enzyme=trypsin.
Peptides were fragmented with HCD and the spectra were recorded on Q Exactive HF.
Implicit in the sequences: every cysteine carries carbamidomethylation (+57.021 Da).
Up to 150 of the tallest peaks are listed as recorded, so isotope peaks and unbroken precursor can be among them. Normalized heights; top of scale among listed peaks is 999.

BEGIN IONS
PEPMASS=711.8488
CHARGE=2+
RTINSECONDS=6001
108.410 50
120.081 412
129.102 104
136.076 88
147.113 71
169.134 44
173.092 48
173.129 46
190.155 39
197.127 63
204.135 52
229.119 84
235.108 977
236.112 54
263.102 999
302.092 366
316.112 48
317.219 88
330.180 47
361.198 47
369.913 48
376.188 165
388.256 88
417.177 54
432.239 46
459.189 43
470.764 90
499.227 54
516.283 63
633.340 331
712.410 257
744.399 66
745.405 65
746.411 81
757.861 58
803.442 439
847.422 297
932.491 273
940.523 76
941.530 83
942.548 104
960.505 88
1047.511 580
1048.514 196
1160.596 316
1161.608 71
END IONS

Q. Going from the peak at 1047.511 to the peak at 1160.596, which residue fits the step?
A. The gap amounts to 113.085; the matching residue is leucine or isoleucine (L/I) at residue mass 113.084.

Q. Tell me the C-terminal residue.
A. Residue: lysine (K).

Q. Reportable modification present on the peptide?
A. No, none to report.

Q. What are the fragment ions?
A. y1+ at 147.113; y3+ at 317.219; y4+ at 388.256; y6+ at 633.340; y8+ at 803.442; y9+ at 932.491; y10+ at 1047.511; y11+ at 1160.596; b2+ at 263.102; b3+ at 376.188; y1-H2O+ at 129.102; a2+ at 235.108; internal-LD at 229.119; Imm-F at 120.081; a2+ 13C at 236.112; y10+ 13C at 1048.514; y11+ 13C at 1161.608

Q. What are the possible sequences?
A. DFLDEGINMAGIK
Estimated confidence: 99%